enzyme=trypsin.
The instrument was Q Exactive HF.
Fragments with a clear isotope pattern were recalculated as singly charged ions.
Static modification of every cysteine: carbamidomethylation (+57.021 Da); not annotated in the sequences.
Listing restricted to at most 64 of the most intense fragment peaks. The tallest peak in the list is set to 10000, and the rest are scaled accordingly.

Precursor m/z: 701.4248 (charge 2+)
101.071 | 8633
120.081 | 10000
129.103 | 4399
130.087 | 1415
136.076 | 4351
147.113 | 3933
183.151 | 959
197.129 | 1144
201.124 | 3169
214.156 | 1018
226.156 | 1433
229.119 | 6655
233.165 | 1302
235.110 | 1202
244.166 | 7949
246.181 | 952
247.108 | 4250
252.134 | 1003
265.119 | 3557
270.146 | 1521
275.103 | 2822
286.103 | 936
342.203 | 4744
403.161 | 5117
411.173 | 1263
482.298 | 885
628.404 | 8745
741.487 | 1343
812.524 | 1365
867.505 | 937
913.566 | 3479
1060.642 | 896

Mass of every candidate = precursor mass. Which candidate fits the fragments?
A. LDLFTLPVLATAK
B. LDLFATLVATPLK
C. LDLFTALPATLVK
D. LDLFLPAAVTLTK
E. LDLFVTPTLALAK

C
Matched b and y ions by option: 6 for A, 7 for B, 9 for C, 5 for D and 5 for E.

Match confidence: 90%
Ions assigned: y1 (147.113), y2 (246.181), y6 (628.404), y7 (741.487), y8 (812.524), y9 (913.566), y10 (1060.642), b2 (229.119), b3 (342.203), y1-H2O (129.103), y1-NH3 (130.087), a2 (201.124), internal PAT-H2O (252.134), internal PAT (270.146), internal PATLV (482.298), immonium F (120.081)